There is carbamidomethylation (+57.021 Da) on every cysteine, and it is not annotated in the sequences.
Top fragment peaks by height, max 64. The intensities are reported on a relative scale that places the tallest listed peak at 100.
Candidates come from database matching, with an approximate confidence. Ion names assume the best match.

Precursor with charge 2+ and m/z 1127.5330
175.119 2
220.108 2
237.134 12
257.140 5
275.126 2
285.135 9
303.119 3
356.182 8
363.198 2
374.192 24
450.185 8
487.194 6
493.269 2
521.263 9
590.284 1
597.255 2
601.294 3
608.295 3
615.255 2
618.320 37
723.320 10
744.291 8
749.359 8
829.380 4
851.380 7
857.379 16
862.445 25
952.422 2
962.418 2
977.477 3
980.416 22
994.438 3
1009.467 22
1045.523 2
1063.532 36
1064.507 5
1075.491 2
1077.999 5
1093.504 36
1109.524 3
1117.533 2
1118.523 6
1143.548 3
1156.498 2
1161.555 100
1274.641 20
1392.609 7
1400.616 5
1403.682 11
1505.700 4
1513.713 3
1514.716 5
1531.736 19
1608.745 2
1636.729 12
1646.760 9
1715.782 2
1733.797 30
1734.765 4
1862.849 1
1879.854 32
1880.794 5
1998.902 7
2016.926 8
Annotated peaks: 175.119 y(1), 363.198 y(3), 618.320 y(6), 749.359 y(7), 862.445 y(8), 977.477 y(9), 1064.507 y(10), 1161.555 y(11), 1274.641 y(12), 1403.682 y(13), 1531.736 y(14), 1646.760 y(15), 1009.467 y(18) 2+, 1077.999 y(19) 2+, 237.134 b(2), 374.192 b(3), 521.263 b(4), 608.295 b(5), 723.320 b(6), 851.380 b(7), 980.416 b(8), 1093.504 b(9), 1392.609 b(12), 1505.700 b(13), 1636.729 b(14), 1733.797 b(15), 601.294 y(6)-NH3, 1143.548 y(11)-H2O, 1513.713 y(14)-H2O, 1514.716 y(14)-NH3, 1862.849 y(17)-H2O, 356.182 b(3)-H2O, 590.284 b(5)-H2O, 962.418 b(8)-H2O, 1075.491 b(9)-H2O, 1715.782 b(15)-H2O, 493.269 a(4), 952.422 a(8), 1608.745 a(14), 1118.523 prec-H2O 2+, 257.140 internal HF-CO, 275.126 internal HH, 285.135 internal HF, 487.194 internal HFSD
ID: VHHFSDQEIPSDLMPGTTSR - 0.99
PTMs: none | Monoisotopic mass: 2253.0484 Da | Error: +1.3 ppm | Backbone bonds with an ion: 17 of 19 | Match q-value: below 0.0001 | Protein match: Fucose-specific lectin (SMACR_08704, A0A8S8ZP26) | Residues: 163-182 | Taxon: Sordaria macrospora | Order taken from the database: G16-T17, T18-S19

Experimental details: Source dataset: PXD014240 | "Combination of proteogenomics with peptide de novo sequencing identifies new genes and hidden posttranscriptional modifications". organism=Sordaria macrospora. Conditions of this sample: strain: R19027 (wild type); genotype: wild type; genome: PRJNA391581; material: mycelium; time: 7 days; medium: BMM liquid medium; method: trypsin digestion, pH 8. Proteins were proteolysed with trypsin.